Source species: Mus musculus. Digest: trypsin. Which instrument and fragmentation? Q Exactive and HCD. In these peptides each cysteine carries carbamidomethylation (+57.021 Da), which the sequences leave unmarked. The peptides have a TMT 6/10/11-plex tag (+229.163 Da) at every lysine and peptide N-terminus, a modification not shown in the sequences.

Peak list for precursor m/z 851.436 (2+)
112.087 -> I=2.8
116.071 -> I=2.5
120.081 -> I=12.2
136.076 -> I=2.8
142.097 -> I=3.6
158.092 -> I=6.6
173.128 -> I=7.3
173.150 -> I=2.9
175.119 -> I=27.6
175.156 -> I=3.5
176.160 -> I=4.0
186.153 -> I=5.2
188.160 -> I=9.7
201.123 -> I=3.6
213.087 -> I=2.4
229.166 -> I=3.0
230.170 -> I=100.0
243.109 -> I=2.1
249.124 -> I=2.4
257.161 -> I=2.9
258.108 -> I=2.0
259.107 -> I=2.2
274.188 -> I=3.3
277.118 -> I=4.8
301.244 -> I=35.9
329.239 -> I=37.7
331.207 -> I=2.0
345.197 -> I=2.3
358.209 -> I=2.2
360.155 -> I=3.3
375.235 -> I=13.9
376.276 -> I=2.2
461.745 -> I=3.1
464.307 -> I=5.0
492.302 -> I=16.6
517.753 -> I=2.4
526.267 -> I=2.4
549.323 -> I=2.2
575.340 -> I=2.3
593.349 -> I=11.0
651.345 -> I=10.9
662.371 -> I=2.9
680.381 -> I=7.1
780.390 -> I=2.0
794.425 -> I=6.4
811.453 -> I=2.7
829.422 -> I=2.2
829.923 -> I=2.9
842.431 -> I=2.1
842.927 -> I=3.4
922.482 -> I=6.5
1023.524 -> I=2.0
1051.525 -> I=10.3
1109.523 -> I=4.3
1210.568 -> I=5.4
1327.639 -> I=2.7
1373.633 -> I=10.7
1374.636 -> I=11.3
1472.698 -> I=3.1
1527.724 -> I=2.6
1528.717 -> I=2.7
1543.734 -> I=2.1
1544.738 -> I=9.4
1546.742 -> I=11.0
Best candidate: VYTSNQEFETVR
Estimated confidence: secure
Modifications: only the fixed ones
Formula: C72[13C]4H117N18[15N]O25
Monoisotopic mass: 1700.8573 Da
Explained intensity: 81%
Bond coverage: 10 of 11
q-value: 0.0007
Protein match: Ubiquitin carboxyl-terminal hydrolase 47 (Usp47, Q8BY87)
Position in protein: 1086-1097
Taxon: Mus musculus
Order not shown by the fragments: F8-E9
Fragment ions:
112.087 immonium R-17
120.081 immonium F
136.076 immonium Y
158.092 y1-17
173.128 TV-28 internal
175.119 y1
201.123 TV internal
230.170 whole tag
243.109 NQ internal
249.124 EF-28 internal
257.161 y2-17
258.108 QE internal
259.107 EF-18 internal
274.188 y2
277.118 EF internal
301.244 a1
329.239 b1
358.209 y3-17
375.235 y3
464.307 a2
492.302 b2
575.340 b3-18
593.349 b3
651.345 y5
662.371 b4-18
680.381 b4
780.390 y6
794.425 b5
842.431 prec-18^2+
842.927 prec-17^2+
922.482 b6
1023.524 a7
1051.525 b7
1109.523 y9
1210.568 y10
1327.639 b9
1373.633 y11
1374.636 y11 iso1